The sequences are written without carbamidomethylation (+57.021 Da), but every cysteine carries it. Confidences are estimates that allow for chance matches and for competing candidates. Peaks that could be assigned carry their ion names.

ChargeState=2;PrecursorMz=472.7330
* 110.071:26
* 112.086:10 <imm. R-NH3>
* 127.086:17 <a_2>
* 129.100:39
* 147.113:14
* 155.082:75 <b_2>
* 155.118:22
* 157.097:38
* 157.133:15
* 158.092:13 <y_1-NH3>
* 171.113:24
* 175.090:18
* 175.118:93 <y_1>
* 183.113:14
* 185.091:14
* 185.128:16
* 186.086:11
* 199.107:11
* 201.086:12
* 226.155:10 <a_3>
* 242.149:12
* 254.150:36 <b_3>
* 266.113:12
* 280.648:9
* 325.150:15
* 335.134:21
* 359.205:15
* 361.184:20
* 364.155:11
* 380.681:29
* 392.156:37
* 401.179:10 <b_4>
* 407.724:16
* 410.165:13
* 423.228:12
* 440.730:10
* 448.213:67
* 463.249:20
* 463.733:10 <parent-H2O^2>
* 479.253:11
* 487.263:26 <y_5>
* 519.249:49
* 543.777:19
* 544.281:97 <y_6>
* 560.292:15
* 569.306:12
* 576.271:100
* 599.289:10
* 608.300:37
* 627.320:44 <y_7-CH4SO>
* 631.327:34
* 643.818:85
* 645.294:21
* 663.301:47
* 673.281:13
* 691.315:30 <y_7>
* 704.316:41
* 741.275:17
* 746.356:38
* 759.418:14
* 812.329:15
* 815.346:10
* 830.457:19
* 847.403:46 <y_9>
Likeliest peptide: [+26.0157]-AGVM[+15.9949]GPAGSR
Estimated probability: 0.85
Competing matches: PTDAHFTR (0.05)
Different peptides fit this precursor.
PTMs: an acetaldehyde adduct on the N-terminus and oxidation on M4
Theoretical neutral mass: 943.4546 Da
Intensity explained: 30%
Cleavages seen: 6 of 9
Protein's organism: Bos taurus
Precursor neutral mass: 943.451 Da

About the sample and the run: Material from Bos taurus was analysed. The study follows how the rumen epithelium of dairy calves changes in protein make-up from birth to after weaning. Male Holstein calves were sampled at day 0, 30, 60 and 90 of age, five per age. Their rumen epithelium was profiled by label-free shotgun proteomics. The digesting enzyme was trypsin. Fragment spectra were generated by HCD and measured on Q Exactive HF.